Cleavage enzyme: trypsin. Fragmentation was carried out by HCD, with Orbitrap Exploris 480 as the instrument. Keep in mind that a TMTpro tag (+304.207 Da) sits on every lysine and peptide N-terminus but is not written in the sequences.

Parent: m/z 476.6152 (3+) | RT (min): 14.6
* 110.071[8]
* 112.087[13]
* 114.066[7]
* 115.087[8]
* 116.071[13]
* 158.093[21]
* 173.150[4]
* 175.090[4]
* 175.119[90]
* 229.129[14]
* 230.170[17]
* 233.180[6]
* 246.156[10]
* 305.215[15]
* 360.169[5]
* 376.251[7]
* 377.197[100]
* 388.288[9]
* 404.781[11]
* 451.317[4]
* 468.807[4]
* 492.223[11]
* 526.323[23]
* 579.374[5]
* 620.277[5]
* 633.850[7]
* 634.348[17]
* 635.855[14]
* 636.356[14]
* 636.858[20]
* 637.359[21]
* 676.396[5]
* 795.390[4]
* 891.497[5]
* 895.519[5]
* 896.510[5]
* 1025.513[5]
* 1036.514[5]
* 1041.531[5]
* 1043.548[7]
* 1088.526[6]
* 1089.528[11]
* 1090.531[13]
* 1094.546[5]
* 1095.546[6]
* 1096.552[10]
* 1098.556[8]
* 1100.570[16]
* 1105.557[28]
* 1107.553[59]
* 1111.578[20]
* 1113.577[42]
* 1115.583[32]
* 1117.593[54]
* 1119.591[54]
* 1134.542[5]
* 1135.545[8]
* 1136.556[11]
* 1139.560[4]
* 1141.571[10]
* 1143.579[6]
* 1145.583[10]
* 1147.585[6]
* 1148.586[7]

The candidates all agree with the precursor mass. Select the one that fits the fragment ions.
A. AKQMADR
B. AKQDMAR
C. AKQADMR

Chosen: B (AKQDMAR). Matched b and y fragment ions: 6 for A, 9 for B and 6 for C.

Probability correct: 99%
Peak labels:
377.197: y3
175.119: y1
526.323: b4 2+
158.093: y1-NH3
305.215: tag ion
229.129: y2-NH3
112.087: immonium R-NH3
404.781: b2 2+
492.223: y4
246.156: y2
376.251: b1
676.396: internal KQD
620.277: y5
360.169: y3-NH3
468.807: b3 2+